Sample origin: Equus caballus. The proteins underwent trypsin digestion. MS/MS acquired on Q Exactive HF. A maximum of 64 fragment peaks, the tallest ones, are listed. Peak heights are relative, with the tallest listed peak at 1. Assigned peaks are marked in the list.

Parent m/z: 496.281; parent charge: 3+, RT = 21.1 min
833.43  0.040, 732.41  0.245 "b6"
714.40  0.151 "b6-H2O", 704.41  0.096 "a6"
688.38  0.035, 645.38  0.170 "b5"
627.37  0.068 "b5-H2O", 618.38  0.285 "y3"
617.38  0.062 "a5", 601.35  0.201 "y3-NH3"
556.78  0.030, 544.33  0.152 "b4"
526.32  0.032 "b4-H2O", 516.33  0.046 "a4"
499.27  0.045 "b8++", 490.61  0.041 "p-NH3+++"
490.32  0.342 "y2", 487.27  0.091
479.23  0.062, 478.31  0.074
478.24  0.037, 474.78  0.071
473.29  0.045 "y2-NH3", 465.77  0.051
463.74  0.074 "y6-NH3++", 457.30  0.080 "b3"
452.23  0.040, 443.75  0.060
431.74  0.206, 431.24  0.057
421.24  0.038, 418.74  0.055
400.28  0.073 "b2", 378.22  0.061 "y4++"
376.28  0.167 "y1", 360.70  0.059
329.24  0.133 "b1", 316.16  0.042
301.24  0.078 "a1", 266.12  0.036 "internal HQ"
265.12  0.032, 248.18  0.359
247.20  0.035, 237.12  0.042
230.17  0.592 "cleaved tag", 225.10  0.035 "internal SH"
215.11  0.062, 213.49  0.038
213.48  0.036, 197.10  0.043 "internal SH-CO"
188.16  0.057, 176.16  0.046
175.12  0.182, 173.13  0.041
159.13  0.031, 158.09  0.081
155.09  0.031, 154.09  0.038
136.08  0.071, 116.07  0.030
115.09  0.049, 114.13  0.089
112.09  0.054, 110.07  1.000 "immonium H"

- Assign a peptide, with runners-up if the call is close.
  1) [TMT6plex]-VAGSTSHQNK[TMT6plex] (99%)

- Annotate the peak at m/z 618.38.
  The peak at m/z 618.38 is y3: the last 3 residues (QNK), charge 1+.

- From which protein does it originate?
  Microtubule-associated protein (MAP4, A0A3Q2LJQ0), residues 1191 to 1200.

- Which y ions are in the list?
  y1, y2, y3 and y4.

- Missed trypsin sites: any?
  No.